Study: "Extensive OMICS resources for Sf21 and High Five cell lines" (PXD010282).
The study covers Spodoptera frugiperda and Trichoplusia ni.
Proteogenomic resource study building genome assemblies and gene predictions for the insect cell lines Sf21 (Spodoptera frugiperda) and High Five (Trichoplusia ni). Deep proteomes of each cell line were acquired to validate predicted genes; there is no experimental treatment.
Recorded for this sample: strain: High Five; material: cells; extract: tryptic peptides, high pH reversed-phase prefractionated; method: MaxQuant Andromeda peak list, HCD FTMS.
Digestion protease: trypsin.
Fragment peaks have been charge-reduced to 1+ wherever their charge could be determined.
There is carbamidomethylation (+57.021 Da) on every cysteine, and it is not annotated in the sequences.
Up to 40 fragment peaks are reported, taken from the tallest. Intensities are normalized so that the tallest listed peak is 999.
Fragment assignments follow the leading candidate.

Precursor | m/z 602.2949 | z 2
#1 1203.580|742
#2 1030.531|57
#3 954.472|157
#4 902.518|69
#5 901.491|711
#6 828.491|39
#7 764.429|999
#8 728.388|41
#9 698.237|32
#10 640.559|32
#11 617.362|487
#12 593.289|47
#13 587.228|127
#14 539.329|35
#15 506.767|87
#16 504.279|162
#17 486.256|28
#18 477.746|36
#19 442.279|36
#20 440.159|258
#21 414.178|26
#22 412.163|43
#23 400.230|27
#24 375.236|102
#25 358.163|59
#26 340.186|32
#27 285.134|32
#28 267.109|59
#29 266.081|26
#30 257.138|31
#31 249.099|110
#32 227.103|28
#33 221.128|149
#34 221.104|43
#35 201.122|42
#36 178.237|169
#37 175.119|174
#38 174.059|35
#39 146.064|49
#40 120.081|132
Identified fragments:
175.12,y1
375.24,y3
504.28,y4
617.36,y5
764.43,y6
901.49,y7
1030.53,y8
174.06,b1
440.16,b3
587.23,b4
506.77,y8-H2O++
146.06,a1
412.16,a3
593.29,prec-H2O++
1203.58,prec
201.12,int TV
249.10,int EH-H2O
257.14,int HF-CO
267.11,int EH
285.13,int HF
414.18,int EHF
120.08,imm(F)
Call: [+42.0106]-MEHFIETVR
Conf.: very high
Close rivals: none in contention
Mass error: -0.1 ppm
Intensity explained: 81%
Cleavages seen: 7 of 8
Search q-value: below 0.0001
Neutral mass: 1202.575 Da
Stretches of unproven order: T7-V8